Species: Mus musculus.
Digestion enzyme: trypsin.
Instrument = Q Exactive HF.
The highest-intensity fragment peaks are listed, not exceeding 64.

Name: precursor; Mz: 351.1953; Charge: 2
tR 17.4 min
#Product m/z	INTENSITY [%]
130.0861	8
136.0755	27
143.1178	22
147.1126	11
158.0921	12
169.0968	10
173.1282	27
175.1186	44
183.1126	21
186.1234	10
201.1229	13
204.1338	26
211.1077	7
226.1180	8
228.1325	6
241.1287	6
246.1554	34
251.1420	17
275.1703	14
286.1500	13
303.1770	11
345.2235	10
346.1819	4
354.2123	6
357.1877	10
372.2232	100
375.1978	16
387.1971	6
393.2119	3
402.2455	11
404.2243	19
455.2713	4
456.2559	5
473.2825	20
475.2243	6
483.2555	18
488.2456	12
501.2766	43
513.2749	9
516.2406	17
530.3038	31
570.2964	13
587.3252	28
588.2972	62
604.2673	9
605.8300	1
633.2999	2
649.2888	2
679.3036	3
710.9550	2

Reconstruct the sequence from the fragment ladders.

The 2+ precursor ion, m/z 351.1953, has neutral mass 700.376 Da.

y ladder, read from the C-terminal end, beginning with water plus a proton (19.018):
y1 147.1126: +128.0948 = K
y2 204.1338: +57.0212 = G
y3 275.1703: +71.0365 = A
y4 372.2232: +97.0529 = P
y6 588.2972: +216.0740 = a gap that could be C + L/I, or D + T, or E + S
Delta mass, final y ion to intact peptide (MH+): 113.09 = L/I

So far the sequence reads L[gap 216.0740]PAGK, with masses in place of the unread parts. Mass does not tell L from I, so L stands for either.

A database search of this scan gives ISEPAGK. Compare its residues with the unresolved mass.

Gap 216.0740 -> SE (216.075)
The peptide's calculated mass is 700.376 Da.

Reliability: high
Marked peaks: {"y1-NH3+": 130.0861, "y1+": 147.1126, "int(PA)": 169.0968, "a2+": 173.1282, "b2-H2O+": 183.1126, "y2-H2O+": 186.1234, "b2+": 201.1229, "y2+": 204.1338, "int(PAG)": 226.1180, "y3+": 275.1703, "y4-H2O+": 354.2123, "y4+": 372.2232, "y5-H2O+": 483.2555, "y6+": 588.2972}
Looks chimeric with: TREEYEAR (3+), giving y1+ 175.1186, y2+ 246.1554, y3+ 375.1978, b3+ 387.1971, b4+ 516.2406, b5+ 679.3036